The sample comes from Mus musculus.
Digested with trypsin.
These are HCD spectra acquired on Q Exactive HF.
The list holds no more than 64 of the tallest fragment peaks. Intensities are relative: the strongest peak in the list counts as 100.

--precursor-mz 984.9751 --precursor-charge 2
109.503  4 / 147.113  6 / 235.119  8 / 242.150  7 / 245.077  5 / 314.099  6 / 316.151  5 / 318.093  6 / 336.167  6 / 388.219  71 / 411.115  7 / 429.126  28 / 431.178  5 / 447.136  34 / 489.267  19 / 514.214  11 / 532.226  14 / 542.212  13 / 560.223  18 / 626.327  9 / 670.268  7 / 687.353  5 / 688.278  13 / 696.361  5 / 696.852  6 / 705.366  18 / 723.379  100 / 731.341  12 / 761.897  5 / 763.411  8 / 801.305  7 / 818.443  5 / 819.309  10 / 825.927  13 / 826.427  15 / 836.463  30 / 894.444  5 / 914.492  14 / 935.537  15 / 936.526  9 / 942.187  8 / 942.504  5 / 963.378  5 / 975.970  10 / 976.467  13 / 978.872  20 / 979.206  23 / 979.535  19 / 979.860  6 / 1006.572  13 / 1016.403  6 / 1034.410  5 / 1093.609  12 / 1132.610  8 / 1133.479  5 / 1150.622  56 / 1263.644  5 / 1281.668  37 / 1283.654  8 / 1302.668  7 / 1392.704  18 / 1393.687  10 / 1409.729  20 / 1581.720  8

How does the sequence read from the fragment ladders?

The precursor sits at m/z 984.9751 with charge 2+, so the neutral mass is 1967.936 Da.

Stepping through the y ions from the C-terminus, beginning from water plus a proton (19.018):
y1 147.113: +128.095 = K
y ion 388.219: +241.106 = an unassigned stretch
y ion 489.267: +101.048 = T
y ion 626.327: +137.060 = H
y ion 723.379: +97.052 = P
y ion 836.463: +113.084 = L/I
y ion 935.537: +99.074 = V
y ion 1006.572: +71.035 = A
y ion 1093.609: +87.037 = S
y ion 1150.622: +57.013 = G
y ion 1281.668: +131.046 = M
y ion 1409.729: +128.061 = Q
From: last y ion; to: whole peptide (MH+); difference: 559.21 = an unassigned stretch

b fragments, read from the N-terminus, starting with one proton (1.007):
b2 245.077: +244.070 = a gap consistent with D + E, or M(+15.99) + P
b4 447.136: +202.059 = a gap consistent with A + M, or C + V, or D + S
b5 560.223: +113.087 = L/I
b6 688.278: +128.055 = Q
b ion 963.378: +275.100 = a gap consistent with M(+15.99) + Q
b ion 1034.410: +71.032 = A
b ion 1133.479: +99.069 = V
b ion 1581.720: +448.241 = an unassigned stretch

These singly charged ions give only part of the sequence: [244.070][202.059]LQMGSAVLPHT[241.106]K. Each L may be isoleucine.

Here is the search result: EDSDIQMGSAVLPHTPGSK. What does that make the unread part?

ED accounts for the 244.070 gap (calc. 244.070).
SD accounts for the 202.059 gap (calc. 202.059).
PGS accounts for the 241.106 gap (calc. 241.106).
Whole peptide: calculated 1967.926 Da, measured 1967.936.

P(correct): 0.99
Peak annotations: y1 (147.11) | int PH (235.12) | int IQ (242.15) | b2 (245.08) | b3-H2O (314.10) | int SDI (316.15) | int DSD (318.09) | int PHT (336.17) | y4 (388.22) | b4-H2O (429.13) | int DSDI (431.18) | b4 (447.14) | y5 (489.27) | a5 (532.23) | b5-H2O (542.21) | b5 (560.22) | y6 (626.33) | b6-H2O (670.27) | b6 (688.28) | y14-H2O++ (696.36) | y14-NH3++ (696.85) | y14++ (705.37) | y7 (723.38) | b7-H2O (801.31) | y8 (836.46) | y9 (935.54) | b9 (963.38) | prec-H2O++ (975.97) | prec-NH3++ (976.47) | y10 (1006.57) | b10-H2O (1016.40) | b10 (1034.41) | y11 (1093.61) | y12-H2O (1132.61) | b11 (1133.48) | y12 (1150.62) | y13-H2O (1263.64) | y13 (1281.67) | y14-NH3 (1392.70) | y14 (1409.73) | b15 (1581.72)